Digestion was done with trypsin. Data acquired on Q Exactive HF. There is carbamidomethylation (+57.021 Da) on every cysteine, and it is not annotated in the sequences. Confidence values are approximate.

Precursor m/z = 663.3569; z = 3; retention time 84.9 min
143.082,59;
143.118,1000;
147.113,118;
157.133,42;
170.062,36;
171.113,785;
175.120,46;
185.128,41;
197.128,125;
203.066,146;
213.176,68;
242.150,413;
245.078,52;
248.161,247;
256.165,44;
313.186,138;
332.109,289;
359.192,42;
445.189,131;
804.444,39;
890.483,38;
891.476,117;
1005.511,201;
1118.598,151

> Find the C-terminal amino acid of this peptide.
K, lysine.

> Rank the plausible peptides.
1) AVAAISDELLNSAKEVETK [very strong, 99%]

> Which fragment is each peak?
143.118 = a2 | 171.113 = b2 | 242.150 = b3 | 332.109 = internal-SDE | 248.161 = y2 | 1005.511 = y9 | 1118.598 = y10 | 203.066 = internal-SD | 313.186 = b4 | 445.189 = internal-ISDE | 147.113 = y1 | 891.476 = y8 | 143.082 = internal-AA | 245.078 = internal-DE | 256.165 = internal-AAI | 359.192 = y3-18 | 157.133 = internal-AI-28 | 185.128 = internal-AI | 804.444 = y7